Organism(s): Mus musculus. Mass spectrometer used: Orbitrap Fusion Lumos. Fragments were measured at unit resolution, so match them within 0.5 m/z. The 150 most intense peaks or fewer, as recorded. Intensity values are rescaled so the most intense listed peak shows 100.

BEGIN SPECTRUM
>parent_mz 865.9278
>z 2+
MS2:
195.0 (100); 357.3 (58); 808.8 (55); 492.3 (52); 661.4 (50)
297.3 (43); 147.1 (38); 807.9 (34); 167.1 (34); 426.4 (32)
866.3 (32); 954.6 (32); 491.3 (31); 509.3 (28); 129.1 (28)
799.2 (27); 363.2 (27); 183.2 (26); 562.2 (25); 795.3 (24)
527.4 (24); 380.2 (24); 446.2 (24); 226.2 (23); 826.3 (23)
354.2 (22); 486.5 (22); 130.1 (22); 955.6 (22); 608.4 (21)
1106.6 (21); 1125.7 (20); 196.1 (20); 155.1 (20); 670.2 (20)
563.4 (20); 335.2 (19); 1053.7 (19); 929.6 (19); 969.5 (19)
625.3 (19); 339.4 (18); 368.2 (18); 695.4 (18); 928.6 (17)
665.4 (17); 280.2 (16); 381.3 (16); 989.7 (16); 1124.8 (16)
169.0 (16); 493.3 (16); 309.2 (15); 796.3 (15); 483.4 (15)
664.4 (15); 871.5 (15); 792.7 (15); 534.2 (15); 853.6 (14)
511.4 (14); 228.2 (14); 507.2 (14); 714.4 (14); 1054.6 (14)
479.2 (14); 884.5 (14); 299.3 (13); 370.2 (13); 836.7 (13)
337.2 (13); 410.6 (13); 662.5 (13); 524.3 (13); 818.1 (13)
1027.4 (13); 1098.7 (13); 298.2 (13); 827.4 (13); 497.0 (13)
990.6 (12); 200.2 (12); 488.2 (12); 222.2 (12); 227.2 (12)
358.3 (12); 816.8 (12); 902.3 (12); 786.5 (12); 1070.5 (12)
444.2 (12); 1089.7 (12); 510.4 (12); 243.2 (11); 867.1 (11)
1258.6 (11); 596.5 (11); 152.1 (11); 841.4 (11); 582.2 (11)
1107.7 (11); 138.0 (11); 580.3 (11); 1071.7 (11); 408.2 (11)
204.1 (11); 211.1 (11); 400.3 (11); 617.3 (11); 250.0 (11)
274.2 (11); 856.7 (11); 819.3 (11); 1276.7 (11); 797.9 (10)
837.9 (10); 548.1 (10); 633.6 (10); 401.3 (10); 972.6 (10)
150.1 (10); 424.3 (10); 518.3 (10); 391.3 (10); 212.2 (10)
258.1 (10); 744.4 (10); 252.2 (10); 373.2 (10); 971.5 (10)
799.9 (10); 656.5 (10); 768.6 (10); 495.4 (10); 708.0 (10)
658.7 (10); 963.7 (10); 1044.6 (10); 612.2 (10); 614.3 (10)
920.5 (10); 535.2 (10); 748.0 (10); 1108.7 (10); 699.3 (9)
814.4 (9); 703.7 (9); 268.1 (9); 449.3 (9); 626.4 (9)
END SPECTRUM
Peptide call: HGPAQAVTGTSVTS(ph)PIK (0.80) or HGPAQAVTGTSVT(ph)SPIK (0.20)
Localization is not certain.
Species: Mus musculus
Ion assignments (first sequence): b2 = 195.0, y3 = 357.3, b7 = 661.4, y1 = 147.1, a2 = 167.1, y4-H3PO4 = 426.4, b5 = 491.3, y1-H2O = 129.1, b4 = 363.2, b6 = 562.2, y5-H3PO4 = 527.4, b12 = 1106.6, a4 = 335.2, y9 = 969.5, y5 = 625.3, y9-H3PO4 = 871.5, b7 13C = 662.5, y4 = 524.3, y3 13C = 358.3, y10 = 1070.5, b12 13C = 1107.7, b3-H2O = 274.2, b14-H3PO4 = 1276.7, y10-H3PO4 = 972.6, b8-H2O = 744.4, b10 = 920.5, y8-H3PO4 = 814.4